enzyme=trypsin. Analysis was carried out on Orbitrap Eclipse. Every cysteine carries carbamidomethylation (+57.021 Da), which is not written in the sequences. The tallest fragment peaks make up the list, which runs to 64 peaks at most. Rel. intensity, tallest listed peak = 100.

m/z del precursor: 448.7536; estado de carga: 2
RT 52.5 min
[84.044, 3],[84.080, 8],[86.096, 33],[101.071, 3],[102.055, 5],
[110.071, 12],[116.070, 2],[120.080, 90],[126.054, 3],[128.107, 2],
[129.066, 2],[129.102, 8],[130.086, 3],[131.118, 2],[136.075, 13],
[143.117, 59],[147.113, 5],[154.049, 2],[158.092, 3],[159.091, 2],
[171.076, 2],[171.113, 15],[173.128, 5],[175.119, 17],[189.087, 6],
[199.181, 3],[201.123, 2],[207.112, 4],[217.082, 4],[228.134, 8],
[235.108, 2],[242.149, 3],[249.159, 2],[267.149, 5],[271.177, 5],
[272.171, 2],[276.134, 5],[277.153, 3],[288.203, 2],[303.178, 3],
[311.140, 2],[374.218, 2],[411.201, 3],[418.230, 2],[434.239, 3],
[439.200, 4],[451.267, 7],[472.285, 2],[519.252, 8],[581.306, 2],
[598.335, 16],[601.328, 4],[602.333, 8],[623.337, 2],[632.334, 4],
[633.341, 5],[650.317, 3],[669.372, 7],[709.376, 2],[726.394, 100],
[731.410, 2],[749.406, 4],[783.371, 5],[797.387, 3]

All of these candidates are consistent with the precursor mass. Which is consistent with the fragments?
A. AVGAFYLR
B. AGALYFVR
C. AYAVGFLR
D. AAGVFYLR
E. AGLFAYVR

A - AVGAFYLR. The b and y ion matches total 8 for A, 2 for B, 3 for C, 4 for D and 3 for E.

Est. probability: 99%
Peak assignments: y6+ at 726.394 | F immonium at 120.080 | a2+ at 143.117 | L/I immonium at 86.096 | y1+ at 175.119 | y4+ at 598.335 | b2+ at 171.113 | Y immonium at 136.075 | b3+ at 228.134 | y3+ at 451.267 | y5+ at 669.372 | int(GAF) at 276.134 | y2-NH3+ at 271.177 | int(GAFY) at 439.200 | y3-NH3+ at 434.239 | int(GA-CO) at 101.071 | y1-NH3+ at 158.092 | int(YL) at 277.153 | y2+ at 288.203 | int(YL-CO) at 249.159 | int(GA) at 129.066 | y4-NH3+ at 581.306 | int(FY) at 311.140